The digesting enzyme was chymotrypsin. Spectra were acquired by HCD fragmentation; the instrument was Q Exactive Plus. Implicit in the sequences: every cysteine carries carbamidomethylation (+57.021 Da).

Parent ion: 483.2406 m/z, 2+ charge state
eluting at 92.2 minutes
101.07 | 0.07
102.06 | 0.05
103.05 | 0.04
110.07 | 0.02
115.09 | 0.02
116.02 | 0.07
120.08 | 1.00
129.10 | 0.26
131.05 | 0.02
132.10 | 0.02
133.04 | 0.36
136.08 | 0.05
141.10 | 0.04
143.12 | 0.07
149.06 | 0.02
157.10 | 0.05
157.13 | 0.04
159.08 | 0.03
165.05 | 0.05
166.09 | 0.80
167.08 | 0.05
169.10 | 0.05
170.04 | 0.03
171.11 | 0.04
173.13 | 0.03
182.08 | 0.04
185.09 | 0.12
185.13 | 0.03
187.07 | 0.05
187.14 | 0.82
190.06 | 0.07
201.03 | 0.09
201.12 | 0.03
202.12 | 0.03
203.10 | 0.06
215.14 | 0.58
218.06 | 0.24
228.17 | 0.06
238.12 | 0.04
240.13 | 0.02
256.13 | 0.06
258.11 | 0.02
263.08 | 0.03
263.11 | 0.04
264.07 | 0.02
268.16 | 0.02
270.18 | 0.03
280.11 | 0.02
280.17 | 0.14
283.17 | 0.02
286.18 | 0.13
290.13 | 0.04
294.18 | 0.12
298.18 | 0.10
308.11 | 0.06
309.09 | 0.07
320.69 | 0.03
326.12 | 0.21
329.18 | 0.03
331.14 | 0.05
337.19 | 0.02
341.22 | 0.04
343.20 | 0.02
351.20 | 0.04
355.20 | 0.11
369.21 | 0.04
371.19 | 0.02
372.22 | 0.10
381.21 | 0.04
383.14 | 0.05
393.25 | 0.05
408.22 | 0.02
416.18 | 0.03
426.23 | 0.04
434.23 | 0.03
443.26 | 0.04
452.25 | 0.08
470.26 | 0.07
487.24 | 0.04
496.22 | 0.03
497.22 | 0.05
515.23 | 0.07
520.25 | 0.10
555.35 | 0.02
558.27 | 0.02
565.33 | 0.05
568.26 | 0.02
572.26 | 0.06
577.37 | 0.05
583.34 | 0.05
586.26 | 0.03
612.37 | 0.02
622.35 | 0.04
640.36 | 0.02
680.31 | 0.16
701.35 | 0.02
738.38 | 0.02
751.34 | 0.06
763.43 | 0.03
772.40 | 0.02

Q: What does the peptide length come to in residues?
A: The peptide has 9 residues.

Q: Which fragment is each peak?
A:
  166.09 y(1) +F
  326.12 y(2) +C
  383.14 y(3) +G
  496.22 y(4) +L
  680.31 y(6) +PS
  751.34 y(7) +A
  215.14 b(2) +TL
  286.18 b(3) +A
  470.26 b(5) +PS
  583.34 b(6) +L
  640.36 b(7) +G
  308.11 y(2)-H2O
  268.16 b(3)-H2O
  452.25 b(5)-H2O
  565.33 b(6)-H2O
  622.35 b(7)-H2O
  187.14 a(2)
  555.35 a(6)
  612.37 a(7)
  141.10 int AP-CO
  143.12 int LG-CO
  157.10 int PS-CO
  157.13 int LA-CO
  167.08 int PS-H2O
  169.10 int AP
  171.11 int LG
  173.13 int SL-CO
  185.09 int PS
  185.13 int LA
  190.06 int GC-CO
  201.12 int SL
  218.06 int GC
  238.12 int APS-H2O
  256.13 int APS
  280.17 int PSL-H2O
  298.18 int PSL
  331.14 int LGC
  355.20 int PSLG
  369.21 int LAPS
  515.23 int PSLGC
  120.08 F immonium
  133.04 C(cam) immonium

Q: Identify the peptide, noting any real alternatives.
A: TLAPSLGCF [0.99]

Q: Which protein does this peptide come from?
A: Translocator protein (TSPO, P30536), residues 12 to 20.